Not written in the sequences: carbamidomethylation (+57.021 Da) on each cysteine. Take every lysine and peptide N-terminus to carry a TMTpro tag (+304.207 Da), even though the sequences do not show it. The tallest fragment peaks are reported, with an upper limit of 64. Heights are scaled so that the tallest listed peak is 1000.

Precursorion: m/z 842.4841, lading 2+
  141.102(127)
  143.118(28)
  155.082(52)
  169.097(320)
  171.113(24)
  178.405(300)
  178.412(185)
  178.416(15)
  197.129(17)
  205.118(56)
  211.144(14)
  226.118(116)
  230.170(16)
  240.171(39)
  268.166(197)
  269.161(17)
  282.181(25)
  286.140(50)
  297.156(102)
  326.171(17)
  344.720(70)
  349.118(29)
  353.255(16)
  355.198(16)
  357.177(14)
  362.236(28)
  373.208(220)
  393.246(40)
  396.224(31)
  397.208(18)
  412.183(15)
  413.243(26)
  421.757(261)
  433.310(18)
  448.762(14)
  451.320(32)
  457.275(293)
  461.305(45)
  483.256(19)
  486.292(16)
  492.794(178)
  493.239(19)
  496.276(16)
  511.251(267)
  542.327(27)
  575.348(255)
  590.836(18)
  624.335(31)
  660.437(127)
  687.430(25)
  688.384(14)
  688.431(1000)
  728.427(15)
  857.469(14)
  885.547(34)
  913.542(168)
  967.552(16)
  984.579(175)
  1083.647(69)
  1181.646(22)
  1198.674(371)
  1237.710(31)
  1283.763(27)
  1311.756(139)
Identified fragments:
141.102	int(PA-CO)
143.118	int(AV-CO)
155.082	int(PG)
169.097	int(PA)
171.113	int(AV)
205.118	y2
211.144	int(LP)
226.118	int(PGA)
268.166	int(LPG)
282.181	int(LPA)
286.140	int(AVD)
297.156	int(PGAA)
326.171	int(DLP)
355.198	y4-H2O
357.177	int(AAVD)
362.236	b1
373.208	y4
396.224	int(PGAAV)
397.208	int(DLPA)
433.310	a2
461.305	b2
486.292	y5
511.251	int(PGAAVD)
575.348	b3
660.437	a4
688.431	b4
885.547	a7
913.542	b7
967.552	b8-NH3
984.579	b8
1083.647	b9
1181.646	b10-NH3
1198.674	b10
1283.763	a11
1311.756	b11
Ranked matches:
1. GVNLPGAAVDLPAVS: 99%
Mods: only the fixed ones | Calculated monoisotopic mass: 1682.9528 Da | From protein: Pyruvate kinase PKM (PKM, P14618) | Observed mass: 1682.954 Da | Termini: one end was not made by the enzyme | Order taken from the database: P5-A7, P12-A13, V14-S15

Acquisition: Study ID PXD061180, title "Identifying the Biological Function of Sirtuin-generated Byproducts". The analysed material came from Homo sapiens. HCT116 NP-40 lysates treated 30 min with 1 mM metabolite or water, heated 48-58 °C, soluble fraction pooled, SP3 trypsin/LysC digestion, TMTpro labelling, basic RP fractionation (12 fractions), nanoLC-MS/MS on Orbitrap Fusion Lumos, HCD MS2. Sample details: strain: HCT116; material: cell lysate; extract: soluble fraction after 48-58 °C heat gradient; multiplexed treatments: water control, O-acetyl-ADP-ribose, ADP-ribose, nicotinamide, NAD, AMP (1 mM each). The sample was digested using trypsin. MS2 spectra: HCD, acquired on Orbitrap Fusion Lumos.